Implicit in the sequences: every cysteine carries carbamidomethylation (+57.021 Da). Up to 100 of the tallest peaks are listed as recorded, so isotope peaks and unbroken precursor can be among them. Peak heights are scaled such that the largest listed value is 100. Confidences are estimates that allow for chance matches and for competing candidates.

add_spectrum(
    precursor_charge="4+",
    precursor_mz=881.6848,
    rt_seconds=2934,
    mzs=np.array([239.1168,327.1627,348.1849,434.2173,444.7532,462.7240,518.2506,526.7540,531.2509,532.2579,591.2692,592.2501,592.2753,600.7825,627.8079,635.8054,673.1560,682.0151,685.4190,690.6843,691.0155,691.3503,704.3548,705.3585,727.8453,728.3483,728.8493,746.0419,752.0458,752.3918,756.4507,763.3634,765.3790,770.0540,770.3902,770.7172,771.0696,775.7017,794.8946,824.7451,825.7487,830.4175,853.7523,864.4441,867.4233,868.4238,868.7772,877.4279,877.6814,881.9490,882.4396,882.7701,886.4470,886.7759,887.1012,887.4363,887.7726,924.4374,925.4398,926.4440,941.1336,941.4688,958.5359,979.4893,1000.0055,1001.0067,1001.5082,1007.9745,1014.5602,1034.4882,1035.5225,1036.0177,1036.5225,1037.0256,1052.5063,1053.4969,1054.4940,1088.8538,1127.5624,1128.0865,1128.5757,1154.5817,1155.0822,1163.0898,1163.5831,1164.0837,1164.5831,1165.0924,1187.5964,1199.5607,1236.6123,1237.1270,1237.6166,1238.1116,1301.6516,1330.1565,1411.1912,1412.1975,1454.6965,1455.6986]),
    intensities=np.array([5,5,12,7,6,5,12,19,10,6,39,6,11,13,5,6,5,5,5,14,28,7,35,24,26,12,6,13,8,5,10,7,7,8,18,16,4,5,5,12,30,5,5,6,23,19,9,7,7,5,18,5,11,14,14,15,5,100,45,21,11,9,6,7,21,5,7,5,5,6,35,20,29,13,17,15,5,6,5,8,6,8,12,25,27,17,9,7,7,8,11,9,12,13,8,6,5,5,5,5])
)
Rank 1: TKVATAIAMAFDNAALHGTNAPSAFQGYLDQSNK
Conf.: 90%
Modifications: none
Formula: C154H239N43O50S
Monoisotopic mass: 3522.7202 Da
Precursor error: -2.9 ppm
Organism: Mycobacterium phage
Residues whose order the peaks leave open: T1-I7, M9-A10, F11-N20, P22-S23, D30-Q31, S32-K34
Annotated peaks:
924.4374  y(8)+
925.4398  y(8)+ isotope
591.2692  y(5)+
704.3548  y(6)+
1035.5225  b(21)++
1036.5225  b(21)++ 2nd isotope
691.0155  b(21)+++ isotope
1163.5831  b(24)++ isotope
727.8453  y(13)++
1163.0898  b(24)++
705.3585  y(6)+ isotope
867.4233  y(7)+
1000.0055  b(20)++
926.4440  y(8)+ 2nd isotope
1036.0177  b(21)++ isotope
868.4238  y(7)+ isotope
526.7540  y(9)++
1164.0837  b(24)++ 2nd isotope
1052.5063  y(9)+
886.7759  b(27)+++ isotope
690.6843  b(21)+++
1037.0256  b(21)++ 3rd isotope
1155.0822  b(24)-NH3++ isotope
824.7451  b(25)+++
348.1849  y(3)+
728.3483  y(13)++ isotope
886.4470  b(27)+++
1236.6123  b(25)++
592.2753  y(5)+ isotope
756.4507  b(8)+
531.2509  int(PSAFQ)
1164.5831  b(24)++ 3rd isotope
752.0458  b(23)+++
1154.5817  b(24)-NH3++
1199.5607  y(10)+
877.6814  p-NH3++++ isotope
434.2173  y(7)++
763.3634  y(14)++
877.4279  p-NH3++++
691.3503  b(21)+++ 2nd isotope
635.8054  y(11)++
1034.4882  y(9)-H2O+
532.2579  int(PSAFQ) isotope
958.5359  b(10)+
728.8493  y(13)++ 2nd isotope
462.7240  y(8)++
1455.6986  y(13)+ isotope
1127.5624  b(23)++
327.1627  int(APSA)
685.4190  b(7)+
1454.6965  y(13)+

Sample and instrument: The origin of the sample is Mycobacterium phage Bxb1. The sample: material: purified phage particles; extract: SDS lysate, S-trap tryptic digest. Proteolytic enzyme: trypsin. Measured on timsTOF Pro 2.